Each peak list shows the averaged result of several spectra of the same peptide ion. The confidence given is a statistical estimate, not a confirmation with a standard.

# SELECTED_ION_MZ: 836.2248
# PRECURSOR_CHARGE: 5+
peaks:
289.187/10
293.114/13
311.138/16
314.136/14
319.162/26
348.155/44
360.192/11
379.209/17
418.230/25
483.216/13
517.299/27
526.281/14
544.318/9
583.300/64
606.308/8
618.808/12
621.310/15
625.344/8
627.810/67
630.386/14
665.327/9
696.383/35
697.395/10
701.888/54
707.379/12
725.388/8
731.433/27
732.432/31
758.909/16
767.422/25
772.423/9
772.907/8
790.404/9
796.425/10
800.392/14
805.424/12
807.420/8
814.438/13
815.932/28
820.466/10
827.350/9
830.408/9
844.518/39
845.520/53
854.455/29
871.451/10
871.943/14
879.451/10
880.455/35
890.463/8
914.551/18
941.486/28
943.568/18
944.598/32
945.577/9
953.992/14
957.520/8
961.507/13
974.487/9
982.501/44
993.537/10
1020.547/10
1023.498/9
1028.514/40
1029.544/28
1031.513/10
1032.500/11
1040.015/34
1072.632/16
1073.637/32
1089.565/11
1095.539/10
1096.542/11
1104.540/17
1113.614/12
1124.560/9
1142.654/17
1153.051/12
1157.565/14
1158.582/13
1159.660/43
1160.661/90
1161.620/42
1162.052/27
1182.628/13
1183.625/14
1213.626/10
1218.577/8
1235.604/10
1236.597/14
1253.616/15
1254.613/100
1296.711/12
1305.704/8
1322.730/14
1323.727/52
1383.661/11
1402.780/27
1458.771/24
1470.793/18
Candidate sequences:
1) YLSFLTLKPTMYIANVNEDGFENNPYLDQVREIAAK [0.90]
PTMs: none
Formula: C190H290N46O58S
Calculated mass: 4176.0878 Da
Cleavages seen: 14 of 35
From protein: Ribosome-binding ATPase YchF (ychF, P0ABU2)
Residues: 193-228
Protein's organism: Escherichia coli
Order taken from the database: Y1-T6, L7-Y12, I13-N17, L27-D28, Q29-I33, A34-K36
Peak identities:
ion	m/z
y3	289.187
a6	697.395
y12 2+	701.888
b6-H2O	707.379
b6	725.388
y13 2+	758.909
y14-NH3 2+	807.420
y14 2+	815.932
b7-H2O	820.466
y15-H2O 2+	871.451
y15-NH3 2+	871.943
y15 2+	880.455
y8	914.551
y16 2+	953.992
y17 2+	982.501
y18-NH3 2+	1031.513
y18 2+	1040.015
y19-H2O 2+	1095.539
y19 2+	1104.540
y10	1142.654
y20-NH3 2+	1153.051
y11	1305.704
y12	1402.780
b12	1458.771

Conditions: Organism: Escherichia coli. For these spectra the fragmentation method was HCD.